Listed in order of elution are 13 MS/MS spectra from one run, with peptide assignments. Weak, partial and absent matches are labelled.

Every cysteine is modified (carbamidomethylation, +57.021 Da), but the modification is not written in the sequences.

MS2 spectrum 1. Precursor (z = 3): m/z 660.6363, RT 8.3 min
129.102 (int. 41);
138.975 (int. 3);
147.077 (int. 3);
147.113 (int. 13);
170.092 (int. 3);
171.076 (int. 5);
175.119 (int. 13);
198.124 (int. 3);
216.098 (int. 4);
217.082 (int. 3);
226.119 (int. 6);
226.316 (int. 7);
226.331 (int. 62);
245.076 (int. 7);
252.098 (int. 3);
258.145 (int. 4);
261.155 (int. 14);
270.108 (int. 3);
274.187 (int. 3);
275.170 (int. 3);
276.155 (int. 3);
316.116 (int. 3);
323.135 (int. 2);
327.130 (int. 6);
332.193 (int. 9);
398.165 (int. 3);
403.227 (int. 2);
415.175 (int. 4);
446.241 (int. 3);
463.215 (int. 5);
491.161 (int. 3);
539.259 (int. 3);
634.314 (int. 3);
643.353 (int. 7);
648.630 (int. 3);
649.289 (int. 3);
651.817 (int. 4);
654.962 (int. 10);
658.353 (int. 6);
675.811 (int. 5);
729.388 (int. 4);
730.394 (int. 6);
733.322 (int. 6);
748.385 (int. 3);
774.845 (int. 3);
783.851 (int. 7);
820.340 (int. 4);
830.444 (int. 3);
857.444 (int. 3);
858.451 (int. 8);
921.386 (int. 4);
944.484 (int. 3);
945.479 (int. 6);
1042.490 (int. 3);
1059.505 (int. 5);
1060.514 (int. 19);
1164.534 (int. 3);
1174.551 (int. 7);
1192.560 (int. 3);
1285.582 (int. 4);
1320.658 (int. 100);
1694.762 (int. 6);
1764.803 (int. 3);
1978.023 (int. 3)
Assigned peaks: 129.102 = y1-H2O, 147.113 = y1, 216.098 = b2, 258.145 = y2-NH3, 270.108 = b3-NH3, 275.170 = y2, 327.130 = b4-NH3, 332.193 = y3, 398.165 = b5-NH3, 654.962 = p-NH3+++, 733.322 = y7, 774.845 = y15-NH3++, 820.340 = y8, 921.386 = y9, 1042.490 = b11-NH3, 1059.505 = b11, 1764.803 = y18
Candidates:
#1 QSAGATN(+0.98)GKDKTSGDNDGQK [probable, 85%]

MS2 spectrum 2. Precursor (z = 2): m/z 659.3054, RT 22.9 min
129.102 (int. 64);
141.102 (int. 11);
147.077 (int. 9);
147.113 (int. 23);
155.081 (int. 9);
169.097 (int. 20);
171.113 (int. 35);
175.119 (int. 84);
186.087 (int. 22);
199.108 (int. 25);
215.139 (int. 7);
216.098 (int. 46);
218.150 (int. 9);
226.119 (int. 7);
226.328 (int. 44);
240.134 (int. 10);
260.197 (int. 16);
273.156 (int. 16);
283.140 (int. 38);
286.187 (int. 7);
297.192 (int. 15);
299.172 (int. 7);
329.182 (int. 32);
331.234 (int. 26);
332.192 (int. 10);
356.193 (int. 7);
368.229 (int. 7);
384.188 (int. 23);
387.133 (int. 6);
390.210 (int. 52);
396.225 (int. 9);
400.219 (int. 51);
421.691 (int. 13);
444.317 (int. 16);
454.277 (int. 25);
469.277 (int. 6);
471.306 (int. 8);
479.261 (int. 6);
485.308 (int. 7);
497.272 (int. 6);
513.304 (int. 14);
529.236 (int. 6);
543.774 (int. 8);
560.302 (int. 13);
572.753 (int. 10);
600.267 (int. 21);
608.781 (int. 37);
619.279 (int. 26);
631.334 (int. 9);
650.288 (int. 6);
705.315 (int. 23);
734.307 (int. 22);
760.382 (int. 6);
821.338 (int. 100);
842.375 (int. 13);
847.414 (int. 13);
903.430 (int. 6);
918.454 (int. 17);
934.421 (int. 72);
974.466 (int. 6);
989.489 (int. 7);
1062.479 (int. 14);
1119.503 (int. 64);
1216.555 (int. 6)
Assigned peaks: 147.077 = y1, 171.113 = a2, 199.108 = b2, 283.140 = int PGQ, 299.172 = int GQL, 329.182 = int QLS, 356.193 = a4, 384.188 = b4, 390.210 = y3, 396.225 = int PGQL, 469.277 = a5, 479.261 = b5-H2O, 497.272 = b5, 600.267 = y11-NH3++, 608.781 = y11++, 619.279 = y5, 734.307 = y6, 821.338 = y7, 934.421 = y8, 1062.479 = y9, 1119.503 = y10, 1216.555 = y11
Candidates:
#1 TPGQLSDNN(+0.98)SRQ [probable, 90%]
#2 TPGQLSDN(+0.98)NSRQ [outside chance, 5%]
The fragments leave the site open.

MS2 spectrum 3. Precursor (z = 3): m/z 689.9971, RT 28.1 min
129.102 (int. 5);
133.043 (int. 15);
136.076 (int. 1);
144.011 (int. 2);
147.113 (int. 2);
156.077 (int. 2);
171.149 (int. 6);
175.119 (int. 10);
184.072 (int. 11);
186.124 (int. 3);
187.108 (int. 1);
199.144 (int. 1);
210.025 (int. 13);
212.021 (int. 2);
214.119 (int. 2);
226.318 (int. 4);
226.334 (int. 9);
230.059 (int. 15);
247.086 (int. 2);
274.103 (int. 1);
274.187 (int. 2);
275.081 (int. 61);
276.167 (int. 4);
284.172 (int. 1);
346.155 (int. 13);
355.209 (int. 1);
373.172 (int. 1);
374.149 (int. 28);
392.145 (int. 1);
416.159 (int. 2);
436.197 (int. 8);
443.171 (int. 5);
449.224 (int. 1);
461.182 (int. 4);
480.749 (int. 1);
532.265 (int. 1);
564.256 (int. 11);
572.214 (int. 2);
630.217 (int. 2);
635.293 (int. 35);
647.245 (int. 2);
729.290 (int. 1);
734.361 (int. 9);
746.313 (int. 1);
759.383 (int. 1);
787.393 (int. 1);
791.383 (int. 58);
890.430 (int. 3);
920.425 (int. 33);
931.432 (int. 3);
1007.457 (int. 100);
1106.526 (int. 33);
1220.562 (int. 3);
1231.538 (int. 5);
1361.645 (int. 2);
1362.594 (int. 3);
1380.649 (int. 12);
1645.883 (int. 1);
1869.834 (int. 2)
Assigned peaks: 129.102 = y1-H2O, 147.113 = y1, 171.149 = a2, 199.144 = b2, 284.172 = y2, 355.209 = y3, 759.383 = y7, 931.432 = y9, 1869.834 = y17
Candidates:
#1 VVSDHLKENN(+0.98)GDSSMVAHK [favoured, 65%]
#2 VVSDHLKEN(+0.98)NGDSSMVAHK [outside chance, 10%]
The fragments leave the site open.

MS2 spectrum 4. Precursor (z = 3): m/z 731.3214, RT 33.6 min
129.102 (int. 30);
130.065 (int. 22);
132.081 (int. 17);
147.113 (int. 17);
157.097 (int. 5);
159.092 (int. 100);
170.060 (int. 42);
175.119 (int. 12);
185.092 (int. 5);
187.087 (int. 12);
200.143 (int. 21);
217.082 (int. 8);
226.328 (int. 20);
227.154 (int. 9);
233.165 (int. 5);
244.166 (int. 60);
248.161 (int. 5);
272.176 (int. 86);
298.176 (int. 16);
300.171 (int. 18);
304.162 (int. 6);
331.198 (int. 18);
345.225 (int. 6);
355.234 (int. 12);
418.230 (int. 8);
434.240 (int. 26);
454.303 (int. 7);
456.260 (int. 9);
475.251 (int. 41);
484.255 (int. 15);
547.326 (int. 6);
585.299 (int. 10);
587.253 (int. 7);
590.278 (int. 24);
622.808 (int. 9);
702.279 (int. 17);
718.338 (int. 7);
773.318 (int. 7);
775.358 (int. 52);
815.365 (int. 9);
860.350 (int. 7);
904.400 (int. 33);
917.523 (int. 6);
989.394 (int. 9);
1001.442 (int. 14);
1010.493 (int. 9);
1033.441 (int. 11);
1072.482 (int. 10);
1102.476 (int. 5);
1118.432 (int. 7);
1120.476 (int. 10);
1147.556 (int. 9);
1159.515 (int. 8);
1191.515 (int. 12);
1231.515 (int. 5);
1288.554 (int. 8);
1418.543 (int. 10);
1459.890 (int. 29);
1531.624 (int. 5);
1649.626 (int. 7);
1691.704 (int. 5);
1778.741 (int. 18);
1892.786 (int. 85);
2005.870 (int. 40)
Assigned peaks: 129.102 = y1-H2O, 147.113 = y1, 157.097 = y3-H2O++, 159.092 = immonium W, 185.092 = int SP, 217.082 = int SE, 244.166 = y2, 272.176 = a2, 300.171 = b2, 331.198 = y3, 418.230 = y4, 475.251 = y5, 587.253 = y12-H2O++, 590.278 = y6, 702.279 = y14-H2O++, 718.338 = y7, 775.358 = y8, 904.400 = y9, 1001.442 = b9, 1033.441 = y10, 1072.482 = b10, 1120.476 = y11, 1159.515 = b11, 1191.515 = y12, 1288.554 = b12, 1691.704 = y17, 1778.741 = y18, 1892.786 = y19, 2005.870 = y20
Candidates:
#1 WLNSGRGDDASEEGQN(+0.98)GSSPK [secure, 99%]

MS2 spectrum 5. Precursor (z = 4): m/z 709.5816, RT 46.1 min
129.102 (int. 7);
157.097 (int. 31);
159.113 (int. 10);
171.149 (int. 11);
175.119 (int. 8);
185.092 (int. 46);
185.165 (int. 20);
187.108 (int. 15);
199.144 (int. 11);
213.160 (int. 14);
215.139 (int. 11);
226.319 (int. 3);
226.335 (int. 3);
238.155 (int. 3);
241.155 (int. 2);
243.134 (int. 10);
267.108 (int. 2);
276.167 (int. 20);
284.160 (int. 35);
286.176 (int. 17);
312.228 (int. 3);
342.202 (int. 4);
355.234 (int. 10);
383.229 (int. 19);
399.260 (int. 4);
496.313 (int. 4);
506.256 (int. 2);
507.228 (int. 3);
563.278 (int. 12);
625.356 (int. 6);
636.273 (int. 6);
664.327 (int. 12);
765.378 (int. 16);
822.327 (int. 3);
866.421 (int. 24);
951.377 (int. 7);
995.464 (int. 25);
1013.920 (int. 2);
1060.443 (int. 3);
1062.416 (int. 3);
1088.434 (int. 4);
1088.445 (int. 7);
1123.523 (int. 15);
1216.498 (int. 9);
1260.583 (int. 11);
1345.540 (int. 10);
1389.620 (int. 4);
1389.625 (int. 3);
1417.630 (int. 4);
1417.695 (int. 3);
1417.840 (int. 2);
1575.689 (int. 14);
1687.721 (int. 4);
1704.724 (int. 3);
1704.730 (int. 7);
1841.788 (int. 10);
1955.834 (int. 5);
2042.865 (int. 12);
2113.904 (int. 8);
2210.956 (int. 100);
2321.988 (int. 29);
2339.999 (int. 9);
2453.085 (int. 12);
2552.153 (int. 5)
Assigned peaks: 157.097 = a2, 159.113 = int SV-CO, 171.149 = int VV-CO, 175.119 = y1, 185.092 = b2, 185.165 = int VI-CO, 187.108 = int SV, 199.144 = int VV, 213.160 = int VI, 215.139 = int IE-CO, 243.134 = int IE, 267.108 = int HE, 276.167 = y2, 284.160 = b3, 286.176 = int SVV, 312.228 = int VVI, 342.202 = int VIE, 355.234 = a4, 383.229 = b4, 399.260 = int SVVI, 496.313 = b5, 506.256 = y4, 507.228 = int PASNH, 563.278 = y5, 625.356 = b6, 636.273 = int PASNHE, 664.327 = y6, 765.378 = y7, 866.421 = y8, 995.464 = y9, 1123.523 = y10, 1260.583 = y11, 1389.625 = y12, 1575.689 = y14, 1704.730 = y15, 1841.788 = y16, 1955.834 = y17, 2042.865 = y18, 2113.904 = y19, 2210.956 = y20, 2321.988 = y21-H2O, 2339.999 = y21, 2453.085 = y22, 2552.153 = y23
Candidates:
#1 PSVVIEPASNHEGEEHQETTTGTETR [secure, 99%]

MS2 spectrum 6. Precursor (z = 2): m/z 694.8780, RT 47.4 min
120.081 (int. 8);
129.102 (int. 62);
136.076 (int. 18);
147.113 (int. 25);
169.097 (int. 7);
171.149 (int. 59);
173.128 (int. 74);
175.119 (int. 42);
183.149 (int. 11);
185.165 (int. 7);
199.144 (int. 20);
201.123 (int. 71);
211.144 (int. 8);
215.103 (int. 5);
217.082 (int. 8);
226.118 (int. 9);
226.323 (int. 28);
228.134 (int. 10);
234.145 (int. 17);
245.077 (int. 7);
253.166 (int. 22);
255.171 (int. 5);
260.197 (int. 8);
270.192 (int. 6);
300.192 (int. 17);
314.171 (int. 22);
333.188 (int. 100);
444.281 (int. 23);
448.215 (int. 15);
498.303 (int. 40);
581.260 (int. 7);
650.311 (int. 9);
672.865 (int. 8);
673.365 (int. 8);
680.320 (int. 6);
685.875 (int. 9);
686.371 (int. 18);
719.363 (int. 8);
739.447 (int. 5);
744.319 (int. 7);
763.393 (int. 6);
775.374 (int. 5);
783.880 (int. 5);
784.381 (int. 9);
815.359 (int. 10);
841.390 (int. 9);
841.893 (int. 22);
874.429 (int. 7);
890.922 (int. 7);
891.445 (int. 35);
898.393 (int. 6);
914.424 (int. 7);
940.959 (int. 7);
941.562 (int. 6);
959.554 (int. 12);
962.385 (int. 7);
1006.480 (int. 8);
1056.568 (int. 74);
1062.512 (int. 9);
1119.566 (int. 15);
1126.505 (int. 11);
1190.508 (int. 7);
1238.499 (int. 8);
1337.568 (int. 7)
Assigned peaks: 175.119 = y1, 253.166 = b2-NH3, 270.192 = b2, 333.188 = y3, 448.215 = y4, 498.303 = b4, 650.311 = y6, 685.875 = p-H2O++, 686.371 = p-NH3++, 739.447 = b6, 763.393 = y7, 874.429 = y8-NH3, 891.445 = y8, 1006.480 = y9, 1056.568 = b9, 1119.566 = y10
Candidates:
#1 LRLDQLTTN(+0.98)SAR [secure, 99%]

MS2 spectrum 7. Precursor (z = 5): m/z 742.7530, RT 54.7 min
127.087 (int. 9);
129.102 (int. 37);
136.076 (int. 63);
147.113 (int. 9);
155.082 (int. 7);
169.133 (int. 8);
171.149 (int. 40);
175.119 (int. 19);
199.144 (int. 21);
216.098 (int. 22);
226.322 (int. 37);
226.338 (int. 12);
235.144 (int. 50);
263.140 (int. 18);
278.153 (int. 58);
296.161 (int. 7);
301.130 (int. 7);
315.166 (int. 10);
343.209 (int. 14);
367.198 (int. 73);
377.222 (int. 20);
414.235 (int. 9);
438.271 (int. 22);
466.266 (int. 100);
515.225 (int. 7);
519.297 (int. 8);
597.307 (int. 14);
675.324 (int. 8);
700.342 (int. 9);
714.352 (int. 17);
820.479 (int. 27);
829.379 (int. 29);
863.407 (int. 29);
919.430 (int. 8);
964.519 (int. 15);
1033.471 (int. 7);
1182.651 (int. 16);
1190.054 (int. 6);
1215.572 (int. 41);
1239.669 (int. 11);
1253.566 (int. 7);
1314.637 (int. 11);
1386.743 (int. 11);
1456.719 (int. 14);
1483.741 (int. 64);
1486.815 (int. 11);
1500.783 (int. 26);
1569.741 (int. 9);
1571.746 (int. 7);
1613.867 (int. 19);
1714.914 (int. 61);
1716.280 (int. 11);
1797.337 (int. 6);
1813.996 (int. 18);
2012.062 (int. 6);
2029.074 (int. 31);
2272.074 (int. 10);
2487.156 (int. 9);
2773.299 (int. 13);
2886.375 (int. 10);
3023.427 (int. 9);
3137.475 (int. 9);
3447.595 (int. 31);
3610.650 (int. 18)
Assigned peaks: 136.076 = immonium Y, 175.119 = y1, 235.144 = a2, 263.140 = b2, 315.166 = int TVGG, 343.209 = y3, 714.352 = y7, 829.379 = y8, 1190.054 = b21-NH3++, 1215.572 = y13, 1314.637 = y14, 1797.337 = y34-NH3++, 2272.074 = y23, 2487.156 = y25, 2773.299 = y28, 2886.375 = y29, 3023.427 = y30, 3137.475 = y31, 3447.595 = y33, 3610.650 = y34
Candidates:
#1 VYYFNHITNASQWERPSGGSTVGGGSKN(+0.98)GQGEPAR [probable, 90%]

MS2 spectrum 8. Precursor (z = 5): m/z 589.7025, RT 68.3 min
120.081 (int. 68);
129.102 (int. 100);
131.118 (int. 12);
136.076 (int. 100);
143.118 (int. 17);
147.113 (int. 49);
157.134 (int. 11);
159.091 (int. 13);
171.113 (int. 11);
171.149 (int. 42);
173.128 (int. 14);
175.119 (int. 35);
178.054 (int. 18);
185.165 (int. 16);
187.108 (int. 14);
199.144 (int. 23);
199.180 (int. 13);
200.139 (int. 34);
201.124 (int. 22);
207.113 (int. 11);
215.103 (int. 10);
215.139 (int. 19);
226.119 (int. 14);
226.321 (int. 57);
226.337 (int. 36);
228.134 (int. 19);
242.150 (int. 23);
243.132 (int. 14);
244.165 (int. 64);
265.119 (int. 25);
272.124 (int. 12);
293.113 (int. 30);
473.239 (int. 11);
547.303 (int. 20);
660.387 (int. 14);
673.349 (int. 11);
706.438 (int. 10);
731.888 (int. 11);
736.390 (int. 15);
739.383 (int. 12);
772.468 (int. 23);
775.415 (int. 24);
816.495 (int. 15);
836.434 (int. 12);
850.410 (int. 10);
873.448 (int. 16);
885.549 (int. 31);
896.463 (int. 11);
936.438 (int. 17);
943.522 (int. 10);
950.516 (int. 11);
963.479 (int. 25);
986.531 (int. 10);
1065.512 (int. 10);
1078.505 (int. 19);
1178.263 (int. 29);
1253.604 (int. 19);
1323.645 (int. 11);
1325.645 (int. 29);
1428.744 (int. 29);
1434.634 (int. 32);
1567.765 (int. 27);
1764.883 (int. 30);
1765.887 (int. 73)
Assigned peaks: 120.081 = immonium F, 129.102 = y1-H2O, 136.076 = immonium Y, 147.113 = y1, 242.150 = b2, 244.165 = y2, 731.888 = y12++, 739.383 = b6, 873.448 = y7, 986.531 = y8, 1253.604 = b10
Candidates:
#1 LQFHNVKPECLDAYNKICQEVLPK with an M+1 precursor [probable, 90%]

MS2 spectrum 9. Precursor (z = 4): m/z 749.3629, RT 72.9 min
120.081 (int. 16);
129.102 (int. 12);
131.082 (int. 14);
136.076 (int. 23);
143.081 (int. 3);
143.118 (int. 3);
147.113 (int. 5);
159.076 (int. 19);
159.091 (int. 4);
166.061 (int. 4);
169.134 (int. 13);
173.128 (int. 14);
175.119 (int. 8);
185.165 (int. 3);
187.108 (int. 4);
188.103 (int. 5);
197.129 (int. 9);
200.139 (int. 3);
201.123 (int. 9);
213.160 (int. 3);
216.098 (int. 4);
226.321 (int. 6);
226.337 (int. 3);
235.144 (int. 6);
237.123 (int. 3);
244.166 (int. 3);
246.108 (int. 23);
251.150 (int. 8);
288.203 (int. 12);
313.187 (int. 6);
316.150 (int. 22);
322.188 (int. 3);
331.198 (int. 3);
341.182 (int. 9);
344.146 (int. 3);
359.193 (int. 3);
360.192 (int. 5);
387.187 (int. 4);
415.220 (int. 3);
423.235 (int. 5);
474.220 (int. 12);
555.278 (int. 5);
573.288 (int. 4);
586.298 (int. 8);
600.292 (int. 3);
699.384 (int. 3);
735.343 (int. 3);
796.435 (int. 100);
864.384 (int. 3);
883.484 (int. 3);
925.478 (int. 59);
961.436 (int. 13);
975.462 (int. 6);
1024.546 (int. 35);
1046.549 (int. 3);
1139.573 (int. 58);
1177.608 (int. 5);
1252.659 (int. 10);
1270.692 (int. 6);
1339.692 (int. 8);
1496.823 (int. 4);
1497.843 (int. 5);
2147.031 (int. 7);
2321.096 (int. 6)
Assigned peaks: none
Candidates: unassigned

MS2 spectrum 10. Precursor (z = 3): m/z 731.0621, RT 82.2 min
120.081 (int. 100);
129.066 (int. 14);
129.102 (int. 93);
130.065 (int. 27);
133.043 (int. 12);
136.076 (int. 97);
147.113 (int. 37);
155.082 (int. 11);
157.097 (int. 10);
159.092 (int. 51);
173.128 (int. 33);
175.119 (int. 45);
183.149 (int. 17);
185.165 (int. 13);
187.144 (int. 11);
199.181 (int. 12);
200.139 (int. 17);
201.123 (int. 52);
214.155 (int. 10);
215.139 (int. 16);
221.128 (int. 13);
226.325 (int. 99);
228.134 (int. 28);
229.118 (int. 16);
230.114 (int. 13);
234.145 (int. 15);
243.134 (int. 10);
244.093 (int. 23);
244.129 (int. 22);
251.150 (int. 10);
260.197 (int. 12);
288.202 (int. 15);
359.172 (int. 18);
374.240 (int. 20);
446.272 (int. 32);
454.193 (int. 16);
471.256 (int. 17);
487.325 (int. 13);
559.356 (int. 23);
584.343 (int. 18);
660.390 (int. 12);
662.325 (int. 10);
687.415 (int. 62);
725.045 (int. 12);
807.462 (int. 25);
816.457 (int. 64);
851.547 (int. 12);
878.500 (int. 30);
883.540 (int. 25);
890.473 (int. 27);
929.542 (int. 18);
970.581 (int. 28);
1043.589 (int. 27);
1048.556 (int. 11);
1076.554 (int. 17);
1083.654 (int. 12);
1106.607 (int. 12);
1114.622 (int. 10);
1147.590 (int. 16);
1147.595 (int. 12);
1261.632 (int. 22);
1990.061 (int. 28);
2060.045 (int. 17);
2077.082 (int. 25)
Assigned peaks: 136.076 = immonium Y, 159.092 = immonium W, 173.128 = a2, 175.119 = y1, 200.139 = int NL-CO, 201.123 = b2, 215.139 = int LE-CO, 228.134 = int NL, 243.134 = int LE, 288.202 = y2, 446.272 = y4, 559.356 = y5, 687.415 = y6, 725.045 = p-NH3+++, 816.457 = y7, 890.473 = b7, 929.542 = y8, 1043.589 = y9, 1048.556 = a8, 1076.554 = b8, 1114.622 = y10, 1147.590 = b9, 1261.632 = b10, 1990.061 = y16, 2060.045 = y17-NH3, 2077.082 = y17
Candidates:
#1 ISYIREQWANLEQLSAIR with an M+1 precursor [secure, 99%]

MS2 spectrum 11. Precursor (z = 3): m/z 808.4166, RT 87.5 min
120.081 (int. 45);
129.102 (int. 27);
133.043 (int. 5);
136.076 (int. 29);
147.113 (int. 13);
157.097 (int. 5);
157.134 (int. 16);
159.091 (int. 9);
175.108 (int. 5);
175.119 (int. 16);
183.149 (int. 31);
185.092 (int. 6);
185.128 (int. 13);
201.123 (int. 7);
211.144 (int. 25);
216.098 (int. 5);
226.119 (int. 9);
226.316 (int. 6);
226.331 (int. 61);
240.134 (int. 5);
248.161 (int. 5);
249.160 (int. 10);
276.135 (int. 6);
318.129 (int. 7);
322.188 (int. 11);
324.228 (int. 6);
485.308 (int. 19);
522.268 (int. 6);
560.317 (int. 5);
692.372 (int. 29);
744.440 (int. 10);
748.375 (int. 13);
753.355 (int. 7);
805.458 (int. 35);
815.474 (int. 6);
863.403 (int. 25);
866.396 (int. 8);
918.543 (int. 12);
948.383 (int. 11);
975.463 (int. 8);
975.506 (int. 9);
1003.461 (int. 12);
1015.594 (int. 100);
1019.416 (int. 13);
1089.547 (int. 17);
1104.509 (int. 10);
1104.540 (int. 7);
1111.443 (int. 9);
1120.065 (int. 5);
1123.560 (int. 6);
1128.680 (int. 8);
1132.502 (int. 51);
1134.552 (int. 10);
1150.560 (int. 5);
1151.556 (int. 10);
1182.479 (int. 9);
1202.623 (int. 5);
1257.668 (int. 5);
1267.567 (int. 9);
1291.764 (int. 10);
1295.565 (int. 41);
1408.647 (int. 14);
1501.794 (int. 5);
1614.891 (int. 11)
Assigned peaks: 120.081 = immonium F, 136.076 = immonium Y, 157.134 = a2, 175.119 = y1, 183.149 = int LP-CO, 185.128 = b2, 201.123 = int SL, 211.144 = int LP, 226.119 = y3++, 276.135 = b5++, 322.188 = y2, 324.228 = int LPI, 522.268 = y4, 692.372 = y6, 753.355 = b13++, 805.458 = y7, 866.396 = b8, 918.543 = y8, 975.463 = a9, 1003.461 = b9, 1015.594 = y9, 1104.509 = a10, 1120.065 = y19++, 1128.680 = y10, 1132.502 = b10, 1267.567 = a11, 1295.565 = b11, 1408.647 = b12
Candidates:
#1 IANDHSLN(+0.98)HEYLPILGLAEFR [uncertain, 55%]
#2 IAN(+0.98)DHSLNHEYLPILGLAEFR [uncertain, 40%]
The fragments leave the site open.

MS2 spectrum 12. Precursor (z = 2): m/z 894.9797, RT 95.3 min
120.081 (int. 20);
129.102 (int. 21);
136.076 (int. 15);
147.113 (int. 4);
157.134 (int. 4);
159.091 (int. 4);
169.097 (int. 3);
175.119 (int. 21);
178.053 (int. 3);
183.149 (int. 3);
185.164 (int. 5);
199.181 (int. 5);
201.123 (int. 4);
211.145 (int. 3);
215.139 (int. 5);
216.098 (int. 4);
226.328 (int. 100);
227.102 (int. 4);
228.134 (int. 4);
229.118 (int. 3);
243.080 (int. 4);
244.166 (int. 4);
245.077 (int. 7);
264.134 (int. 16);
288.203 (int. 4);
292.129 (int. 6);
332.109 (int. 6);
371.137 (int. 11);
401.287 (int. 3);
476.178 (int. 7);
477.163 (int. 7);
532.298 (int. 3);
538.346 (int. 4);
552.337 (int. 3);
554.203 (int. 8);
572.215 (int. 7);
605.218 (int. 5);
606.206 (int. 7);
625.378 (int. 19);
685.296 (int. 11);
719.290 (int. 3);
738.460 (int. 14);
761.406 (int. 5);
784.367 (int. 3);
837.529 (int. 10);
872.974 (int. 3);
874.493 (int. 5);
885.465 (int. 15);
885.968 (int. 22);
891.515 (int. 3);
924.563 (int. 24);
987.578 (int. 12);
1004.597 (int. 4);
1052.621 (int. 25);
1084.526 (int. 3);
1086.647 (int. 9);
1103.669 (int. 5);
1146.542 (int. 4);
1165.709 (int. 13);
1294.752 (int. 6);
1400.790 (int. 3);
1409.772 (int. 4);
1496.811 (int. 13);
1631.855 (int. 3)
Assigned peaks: 136.076 = immonium Y, 175.119 = y1, 201.123 = int IS, 216.098 = int QS, 245.077 = int DE, 264.134 = a2, 288.203 = y2, 292.129 = b2, 332.109 = int SDE, 401.287 = y3, 476.178 = b4-H2O, 477.163 = b4-NH3, 538.346 = y4, 605.218 = b5-H2O, 606.206 = b5-NH3, 625.378 = y5, 719.290 = b6-NH3, 738.460 = y6, 837.529 = y7, 885.465 = p-H2O++, 885.968 = p-H2O++ isotope, 924.563 = y8, 1052.621 = y9, 1146.542 = b10-NH3, 1165.709 = y10, 1294.752 = y11, 1409.772 = y12, 1496.811 = y13
Candidates:
#1 QYSDELQSVISHLLR with an M+1 precursor [probable, 90%]

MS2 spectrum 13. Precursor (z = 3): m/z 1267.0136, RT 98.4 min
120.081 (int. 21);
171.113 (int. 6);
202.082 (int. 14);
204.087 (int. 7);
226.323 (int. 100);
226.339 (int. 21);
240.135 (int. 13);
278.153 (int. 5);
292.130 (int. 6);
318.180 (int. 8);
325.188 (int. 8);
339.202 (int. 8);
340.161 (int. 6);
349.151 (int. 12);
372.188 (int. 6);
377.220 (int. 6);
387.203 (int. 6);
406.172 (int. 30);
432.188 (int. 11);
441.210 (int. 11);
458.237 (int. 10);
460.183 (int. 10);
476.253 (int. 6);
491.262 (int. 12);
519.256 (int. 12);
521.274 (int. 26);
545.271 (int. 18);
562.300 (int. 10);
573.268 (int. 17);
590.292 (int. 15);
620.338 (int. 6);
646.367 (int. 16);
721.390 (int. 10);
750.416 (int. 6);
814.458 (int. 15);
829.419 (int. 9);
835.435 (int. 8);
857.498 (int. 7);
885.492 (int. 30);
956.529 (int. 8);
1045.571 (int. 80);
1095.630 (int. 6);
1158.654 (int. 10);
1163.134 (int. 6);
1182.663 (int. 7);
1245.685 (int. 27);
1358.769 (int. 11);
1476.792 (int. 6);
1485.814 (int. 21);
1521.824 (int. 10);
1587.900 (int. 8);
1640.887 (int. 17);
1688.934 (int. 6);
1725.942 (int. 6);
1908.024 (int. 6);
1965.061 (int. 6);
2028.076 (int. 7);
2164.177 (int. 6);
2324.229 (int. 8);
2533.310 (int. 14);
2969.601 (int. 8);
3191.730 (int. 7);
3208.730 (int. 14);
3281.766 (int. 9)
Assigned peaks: 120.081 = immonium F, 171.113 = int GL, 202.082 = b2, 240.135 = int APA, 278.153 = y2, 292.130 = int SFG, 318.180 = int FGL, 325.188 = int PLN, 339.202 = int PLQ, 349.151 = b3, 372.188 = int NTVG, 377.220 = y3, 406.172 = b4, 491.262 = a5, 519.256 = b5, 521.274 = y5, 562.300 = a6, 573.268 = b6-NH3, 590.292 = b6, 620.338 = y6, 646.367 = int PLQVHA, 721.390 = y7, 829.419 = b9, 835.435 = y8, 1045.571 = y10, 1158.654 = y11, 1245.685 = y12, 1358.769 = y13, 1476.792 = y28-H2O++, 1485.814 = y28++, 1640.887 = y32++, 1725.942 = y34++, 2028.076 = y19, 2533.310 = y24, 3191.730 = y31-H2O
Candidates:
#1 NSFGLAPAAPLQVHAPLSPN(+0.98)QTVEISLPLNTVGSVMK [favoured, 65%]
#2 NSFGLAPAAPLQVHAPLSPNQ(+0.98)TVEISLPLNTVGSVMK [outside chance, 20%]
The fragments leave the site open.

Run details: The sample was obtained from Rattus norvegicus. Protease: trypsin. The data come from Orbitrap Exploris 480.